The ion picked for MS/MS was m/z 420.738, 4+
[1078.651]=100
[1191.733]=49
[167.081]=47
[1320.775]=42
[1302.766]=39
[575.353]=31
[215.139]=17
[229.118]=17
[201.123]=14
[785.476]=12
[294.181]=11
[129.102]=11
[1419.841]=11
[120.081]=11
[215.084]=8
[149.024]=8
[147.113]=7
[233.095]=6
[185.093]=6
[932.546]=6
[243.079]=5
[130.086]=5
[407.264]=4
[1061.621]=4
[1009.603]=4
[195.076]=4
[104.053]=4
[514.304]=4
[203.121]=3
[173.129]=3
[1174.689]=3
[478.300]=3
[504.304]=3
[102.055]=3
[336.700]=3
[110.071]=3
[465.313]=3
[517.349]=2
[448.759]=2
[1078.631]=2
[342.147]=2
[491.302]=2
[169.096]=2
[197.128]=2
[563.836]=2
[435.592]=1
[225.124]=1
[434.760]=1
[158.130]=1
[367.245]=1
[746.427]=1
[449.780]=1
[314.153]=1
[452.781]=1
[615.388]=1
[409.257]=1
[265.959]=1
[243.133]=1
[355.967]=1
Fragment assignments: a1 = 102.055 | immonium M = 104.053 | immonium H = 110.071 | immonium F = 120.081 | y1-18 = 129.102 | y1-17 = 130.086 | y1 = 147.113 | int. PA = 169.096 | int. VE-28 = 201.123 | int. EL-28 = 215.139 | int. EL-18 = 225.124 | int. VE = 229.118 | a2 = 233.095 | b2-18 = 243.079 | int. EL = 243.133 | y2 = 294.181 | b3-18 = 342.147 | int. PLR = 367.245 | y3 = 407.264 | y7^2 = 434.760 | y4 = 478.300 | y8^2 = 491.302 | int. PLRH = 504.304 | y5 = 575.353 | y9-17 = 1061.621 | y9 = 1078.651 | y10 = 1191.733 | y11-18 = 1302.766 | y11 = 1320.775 | y12 = 1419.841
Best hit: EMVELPLRHPALFK (secure)
Theoretical neutral mass: 1678.9229 Da | Matched intensity: 75% | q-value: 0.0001 | Source protein: Transitional endoplasmic reticulum ATPase (VCP, P55072) | Species: Homo sapiens | Measured neutral mass: 1678.923 Da | Order not fixed by the main ion series: E1-M2, R8-H9

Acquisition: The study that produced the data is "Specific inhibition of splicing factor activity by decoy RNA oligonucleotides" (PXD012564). Derived from Homo sapiens. Experimental condition: strain: HEK293; material: nuclear extract; extract: biotinylated RNA oligonucleotide pull-down. Proteolysis: trypsin. Data acquired on Q Exactive. Multiply charged fragments may be listed at their singly charged m/z, since the data were charge-deconvoluted.